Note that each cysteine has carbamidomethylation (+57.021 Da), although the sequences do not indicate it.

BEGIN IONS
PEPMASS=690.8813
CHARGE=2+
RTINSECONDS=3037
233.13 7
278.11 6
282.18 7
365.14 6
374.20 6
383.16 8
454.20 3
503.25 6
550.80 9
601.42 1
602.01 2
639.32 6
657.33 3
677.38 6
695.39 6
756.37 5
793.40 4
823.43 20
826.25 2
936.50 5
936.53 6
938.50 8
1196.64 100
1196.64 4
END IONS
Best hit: AIPYLEQYAGKK
Conf.: 90%
PTMs: none | Calculated mass: 1379.7449 Da | Matched intensity: 61% | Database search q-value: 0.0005 | Precursor neutral mass: 1379.748 Da
Fragment matches: 282.18 = b3; 374.20 = int(IPY); 503.25 = int(PYLE); 823.43 = y7; 936.53 = y8; 1196.64 = y10

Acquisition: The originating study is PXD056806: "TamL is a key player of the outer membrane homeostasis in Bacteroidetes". The sample analysed here came from Flavobacterium johnsoniae. Recorded for this sample: medium: CYE medium. Protein digestion was performed with trypsin. Spectra from timsTOF Pro.